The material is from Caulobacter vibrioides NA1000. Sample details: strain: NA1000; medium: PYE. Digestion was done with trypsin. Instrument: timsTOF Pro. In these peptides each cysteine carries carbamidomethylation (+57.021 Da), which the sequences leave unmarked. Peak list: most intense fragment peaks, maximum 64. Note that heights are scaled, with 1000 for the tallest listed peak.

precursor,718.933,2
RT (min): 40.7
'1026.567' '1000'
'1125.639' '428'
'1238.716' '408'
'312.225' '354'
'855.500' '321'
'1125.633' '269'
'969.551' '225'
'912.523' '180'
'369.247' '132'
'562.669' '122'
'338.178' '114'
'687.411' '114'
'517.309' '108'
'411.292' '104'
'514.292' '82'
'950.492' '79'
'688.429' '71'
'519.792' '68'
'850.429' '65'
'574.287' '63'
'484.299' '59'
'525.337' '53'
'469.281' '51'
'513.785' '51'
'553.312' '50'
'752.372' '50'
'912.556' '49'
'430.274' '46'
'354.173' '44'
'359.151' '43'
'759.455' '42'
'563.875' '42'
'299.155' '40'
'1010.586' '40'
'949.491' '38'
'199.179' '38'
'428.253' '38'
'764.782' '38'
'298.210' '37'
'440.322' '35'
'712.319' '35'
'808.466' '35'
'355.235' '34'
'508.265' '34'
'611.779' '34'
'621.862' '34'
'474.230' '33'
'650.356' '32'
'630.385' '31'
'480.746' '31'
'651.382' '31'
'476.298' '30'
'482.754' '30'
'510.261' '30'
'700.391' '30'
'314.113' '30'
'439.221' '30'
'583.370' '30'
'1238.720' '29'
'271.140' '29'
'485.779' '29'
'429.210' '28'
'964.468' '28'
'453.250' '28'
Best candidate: VVIVGGGPAGLSAAIR, probability 99%
Modified residues: none
Theoretical neutral mass: 1435.8511 Da
Matched intensity: 55%
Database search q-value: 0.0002
Source protein: Electron transfer flavoprotein-ubiquinone oxidoreductase (fzeA, A0A0H3C7Z9)
Residues: 14-29
Protein's organism: Caulobacter vibrioides
Fragment matches: 271.140 [int. VGGG], 312.225 [b3], 369.247 [int. VIVG], 411.292 [b4], 428.253 [y9++], 430.274 [y4], 513.785 [y12++], 517.309 [y5], 525.337 [b6], 630.385 [y6], 687.411 [y7], 855.500 [y9], 912.523 [y10], 969.551 [y11], 1026.567 [y12], 1125.639 [y13], 1238.720 [y14]